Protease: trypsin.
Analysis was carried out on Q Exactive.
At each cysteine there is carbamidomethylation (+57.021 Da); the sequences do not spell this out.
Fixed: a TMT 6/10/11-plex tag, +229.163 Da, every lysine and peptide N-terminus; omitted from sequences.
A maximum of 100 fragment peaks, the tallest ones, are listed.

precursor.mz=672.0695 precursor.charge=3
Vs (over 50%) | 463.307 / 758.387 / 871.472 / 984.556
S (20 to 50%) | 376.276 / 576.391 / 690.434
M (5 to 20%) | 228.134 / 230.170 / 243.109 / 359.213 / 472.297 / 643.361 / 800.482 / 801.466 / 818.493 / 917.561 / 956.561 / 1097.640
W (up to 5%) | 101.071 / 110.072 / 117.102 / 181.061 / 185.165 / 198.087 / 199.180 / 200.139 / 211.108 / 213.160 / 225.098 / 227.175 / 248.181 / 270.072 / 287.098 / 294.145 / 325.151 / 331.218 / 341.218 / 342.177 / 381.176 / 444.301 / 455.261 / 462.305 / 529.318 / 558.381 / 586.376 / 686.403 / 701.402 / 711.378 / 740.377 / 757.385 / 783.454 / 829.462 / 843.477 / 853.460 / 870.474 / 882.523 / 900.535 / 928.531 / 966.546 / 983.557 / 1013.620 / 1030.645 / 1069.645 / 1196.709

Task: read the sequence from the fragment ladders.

Precursor m/z = 672.0695, charge = 3+, neutral mass = 2013.187 Da.

We read the y series from the C-terminus, starting from water plus a proton (19.018):
y1 376.276: +357.258 = K(+229.16)
y2 463.307: +87.031 = S
y3 576.391: +113.084 = L/I
y4 690.434: +114.043 = N
y5 818.493: +128.059 = Q
y6 917.561: +99.068 = V
y7 1030.645: +113.084 = L/I
What remains between the final y ion and the whole peptide (MH+)? 983.55 = a gap that this step does not resolve

For the b series, read from the N-terminus and start from a proton (1.007):
b1 359.213: +358.206 = E with the terminal +229.16
b2 472.297: +113.084 = L/I
b3 529.318: +57.021 = G
b4 643.361: +114.043 = N
b5 758.387: +115.026 = D
b6 871.472: +113.085 = L/I
b7 984.556: +113.084 = L/I
b8 1097.640: +113.084 = L/I
b9 1196.709: +99.069 = V

Match = EIGNDLLIVQNLSK, mass (calc.) = 2013.188 Da. The mass differences alone cannot distinguish L from I.

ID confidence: 99%
Identified fragments: 101.07 [Q immonium], 185.17 [int. IV-CO], 199.18 [int. LL-CO], 200.14 [int. VQ-CO], 213.16 [int. IV], 227.18 [int. LL], 228.13 [int. VQ], 230.17 [cleaved tag], 243.11 [int. QN], 287.10 [int. GND], 331.22 [a1], 341.22 [int. IVQ], 342.18 [int. VQN], 359.21 [b1], 376.28 [y1], 444.30 [a2], 455.26 [int. IVQN], 463.31 [y2], 472.30 [b2], 529.32 [b3], 558.38 [y3-H2O], 576.39 [y3], 643.36 [b4], 690.43 [y4], 740.38 [b5-H2O], 758.39 [b5], 800.48 [y5-H2O], 801.47 [y5-NH3], 818.49 [y5], 843.48 [a6], 853.46 [b6-H2O], 871.47 [b6], 900.54 [y6-NH3], 917.56 [y6], 956.56 [a7], 966.55 [b7-H2O], 984.56 [b7], 1013.62 [y7-NH3], 1030.65 [y7], 1069.65 [a8], 1097.64 [b8], 1196.71 [b9]